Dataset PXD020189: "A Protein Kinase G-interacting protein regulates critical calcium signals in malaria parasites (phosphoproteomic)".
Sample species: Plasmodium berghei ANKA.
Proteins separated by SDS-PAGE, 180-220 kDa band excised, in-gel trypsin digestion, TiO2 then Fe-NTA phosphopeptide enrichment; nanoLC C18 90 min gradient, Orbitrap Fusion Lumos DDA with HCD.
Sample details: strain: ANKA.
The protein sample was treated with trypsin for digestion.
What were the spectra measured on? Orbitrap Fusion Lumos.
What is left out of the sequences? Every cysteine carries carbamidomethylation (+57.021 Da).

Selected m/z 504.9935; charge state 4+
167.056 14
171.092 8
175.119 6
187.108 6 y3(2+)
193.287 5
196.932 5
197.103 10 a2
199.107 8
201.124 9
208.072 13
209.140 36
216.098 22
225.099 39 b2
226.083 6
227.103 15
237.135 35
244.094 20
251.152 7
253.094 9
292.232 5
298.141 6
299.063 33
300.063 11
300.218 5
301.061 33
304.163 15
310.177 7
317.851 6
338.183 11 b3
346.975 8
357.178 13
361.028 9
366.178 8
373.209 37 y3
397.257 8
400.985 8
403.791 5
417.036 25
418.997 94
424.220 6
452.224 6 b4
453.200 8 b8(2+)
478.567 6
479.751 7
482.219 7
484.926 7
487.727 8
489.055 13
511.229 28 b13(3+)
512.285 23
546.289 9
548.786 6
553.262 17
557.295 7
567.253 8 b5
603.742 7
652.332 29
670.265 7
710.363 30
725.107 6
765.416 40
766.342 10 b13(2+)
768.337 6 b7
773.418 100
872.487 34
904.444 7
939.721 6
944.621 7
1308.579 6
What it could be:
1. SHINDNSHIFHNDIPEK [0.99]
Molecular formula: C87H129N27O29; Cleavages seen: 8 of 16; Source protein: TOM1-like protein, putative (PBANKA_1406200, A0A509AU43); Taxon: Plasmodium berghei